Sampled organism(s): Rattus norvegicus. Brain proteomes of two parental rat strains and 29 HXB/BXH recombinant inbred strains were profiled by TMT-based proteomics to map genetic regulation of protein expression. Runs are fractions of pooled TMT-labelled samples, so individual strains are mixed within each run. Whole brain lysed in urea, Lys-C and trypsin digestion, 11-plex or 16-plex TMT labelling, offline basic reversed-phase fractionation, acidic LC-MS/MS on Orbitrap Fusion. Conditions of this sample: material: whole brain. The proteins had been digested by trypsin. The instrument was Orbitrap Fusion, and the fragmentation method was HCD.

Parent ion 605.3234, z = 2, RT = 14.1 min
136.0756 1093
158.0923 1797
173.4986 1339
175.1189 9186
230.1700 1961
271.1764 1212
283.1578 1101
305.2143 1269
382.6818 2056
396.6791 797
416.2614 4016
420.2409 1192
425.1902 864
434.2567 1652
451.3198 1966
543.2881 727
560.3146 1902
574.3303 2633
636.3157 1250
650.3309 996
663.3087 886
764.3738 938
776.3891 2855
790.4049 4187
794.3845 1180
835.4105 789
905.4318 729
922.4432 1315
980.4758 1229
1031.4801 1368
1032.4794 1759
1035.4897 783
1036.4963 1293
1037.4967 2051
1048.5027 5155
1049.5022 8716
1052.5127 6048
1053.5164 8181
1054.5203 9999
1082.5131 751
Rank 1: [TMTpro]-ESENASLR
Certainty: secure, 99%
Competing matches: none
Modifications: a TMTpro tag on the N-terminus
Calculated monoisotopic mass: 1208.6322 Da
Precursor error: +0.1 ppm
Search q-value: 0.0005
Source protein: Leucine rich repeat containing 45 (Lrrc45, A0A0G2K878)
Protein positions: 684-691
Neutral mass: 1208.632 Da
Residues the ladder does not order: S2-E3
Peak labels: {"158.09": "y1-NH3", "175.12": "y1", "271.18": "y2-NH3", "305.21": "intact tag", "434.26": "b1", "543.29": "y5-NH3", "560.31": "y5", "650.33": "b3", "764.37": "b4", "776.39": "y7", "835.41": "b5", "922.44": "b6"}